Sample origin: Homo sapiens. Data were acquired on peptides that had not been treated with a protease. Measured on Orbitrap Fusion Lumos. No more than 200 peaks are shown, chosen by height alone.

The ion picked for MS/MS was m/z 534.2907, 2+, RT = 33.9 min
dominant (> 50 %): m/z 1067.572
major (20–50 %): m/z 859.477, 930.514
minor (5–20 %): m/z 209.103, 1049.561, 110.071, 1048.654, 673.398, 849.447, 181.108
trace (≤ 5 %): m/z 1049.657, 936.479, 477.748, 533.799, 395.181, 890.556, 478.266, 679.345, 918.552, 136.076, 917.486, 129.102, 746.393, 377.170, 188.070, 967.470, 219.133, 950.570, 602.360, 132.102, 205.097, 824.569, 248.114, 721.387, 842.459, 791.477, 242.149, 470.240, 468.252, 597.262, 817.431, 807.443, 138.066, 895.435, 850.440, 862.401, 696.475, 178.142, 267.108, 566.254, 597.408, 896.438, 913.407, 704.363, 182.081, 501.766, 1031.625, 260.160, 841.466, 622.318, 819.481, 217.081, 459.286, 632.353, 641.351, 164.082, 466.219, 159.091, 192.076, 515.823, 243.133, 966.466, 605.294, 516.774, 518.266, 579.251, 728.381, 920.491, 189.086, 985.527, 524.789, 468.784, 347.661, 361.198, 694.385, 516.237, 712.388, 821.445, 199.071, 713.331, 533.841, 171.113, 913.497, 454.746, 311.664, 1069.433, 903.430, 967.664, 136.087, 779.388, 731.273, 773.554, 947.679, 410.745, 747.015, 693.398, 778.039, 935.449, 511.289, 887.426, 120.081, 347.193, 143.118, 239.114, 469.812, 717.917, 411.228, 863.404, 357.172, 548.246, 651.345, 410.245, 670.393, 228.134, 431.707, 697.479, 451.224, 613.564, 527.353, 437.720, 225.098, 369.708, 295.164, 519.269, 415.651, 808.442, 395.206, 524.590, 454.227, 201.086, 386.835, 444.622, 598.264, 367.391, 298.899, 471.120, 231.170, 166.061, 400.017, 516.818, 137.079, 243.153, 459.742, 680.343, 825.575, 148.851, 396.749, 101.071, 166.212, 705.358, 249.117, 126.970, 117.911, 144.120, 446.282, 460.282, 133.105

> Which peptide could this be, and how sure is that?
HAWARVQSL (confidence 99%)

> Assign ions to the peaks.
101.071 (imm. Q) | 110.071 (imm. H) | 132.102 (y1) | 133.105 (y1 isotope) | 159.091 (imm. W) | 181.108 (a2) | 209.103 (b2) | 219.133 (y2) | 228.134 (internal VQ) | 311.664 (b5++) | 347.193 (y3) | 361.198 (b6++) | 377.170 (b3-H2O) | 395.181 (b3) | 459.742 (b8-H2O++) | 466.219 (b4) | 602.360 (y5) | 605.294 (b5-NH3) | 622.318 (b5) | 673.398 (y6) | 693.398 (a6) | 704.363 (b6-NH3) | 721.387 (b6) | 841.466 (y7-H2O) | 842.459 (y7-NH3) | 849.447 (b7) | 859.477 (y7) | 930.514 (y8) | 936.479 (b8) | 1067.572 (precursor)

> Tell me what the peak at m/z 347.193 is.
It is y3 at m/z 347.193: the last 3 residues (QSL), charge 1+.

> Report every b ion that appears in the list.
b2, b3, b4, b5, b6, b7 and b8.

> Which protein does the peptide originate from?
Protein cramped-like (CRAMP1, Q96RY5), residues 331 to 339.